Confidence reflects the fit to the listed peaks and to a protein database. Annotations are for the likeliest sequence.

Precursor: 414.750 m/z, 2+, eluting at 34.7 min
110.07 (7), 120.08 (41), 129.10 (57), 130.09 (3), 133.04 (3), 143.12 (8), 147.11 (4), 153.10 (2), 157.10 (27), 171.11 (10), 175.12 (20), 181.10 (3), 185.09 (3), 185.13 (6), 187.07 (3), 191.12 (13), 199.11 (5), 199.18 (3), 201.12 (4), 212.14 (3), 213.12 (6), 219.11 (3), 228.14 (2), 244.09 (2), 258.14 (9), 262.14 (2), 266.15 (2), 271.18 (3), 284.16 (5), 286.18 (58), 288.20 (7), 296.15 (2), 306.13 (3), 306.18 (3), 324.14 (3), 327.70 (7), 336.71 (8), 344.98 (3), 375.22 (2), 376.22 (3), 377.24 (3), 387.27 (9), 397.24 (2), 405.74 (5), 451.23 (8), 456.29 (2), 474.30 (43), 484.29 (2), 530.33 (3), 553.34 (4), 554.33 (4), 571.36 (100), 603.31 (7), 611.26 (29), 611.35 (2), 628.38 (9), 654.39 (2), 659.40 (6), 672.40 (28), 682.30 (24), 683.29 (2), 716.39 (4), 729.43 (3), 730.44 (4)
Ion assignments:
175.12 → y1
288.20 → y2
387.27 → y3
474.30 → y4
571.36 → y5
286.18 → y5++
672.40 → y6
336.71 → y6++
157.10 → b2
258.14 → b3
654.39 → b7
271.18 → y2-NH3
456.29 → y4-H2O
553.34 → y5-H2O
554.33 → y5-NH3
327.70 → y6-H2O++
377.24 → y7-H2O++
129.10 → a2
405.74 → precursor-H2O++
171.11 → int. TP-CO
181.10 → int. TP-H2O
185.09 → int. PS
199.11 → int. TP
201.12 → int. VT
266.15 → int. PSV-H2O
284.16 → int. PSV
397.24 → int. PSVI
Best candidate: GVTPSVIR
Reliability: very high, 99%
PTMs: none
Specificity: one end was not made by the enzyme
Residues whose order the peaks leave open: G1-V2

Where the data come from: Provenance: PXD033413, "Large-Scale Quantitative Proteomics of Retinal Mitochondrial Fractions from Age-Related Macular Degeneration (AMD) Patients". The material is from Homo sapiens. The protein sample was treated with trypsin for digestion. The peptides were measured on Orbitrap Fusion Lumos.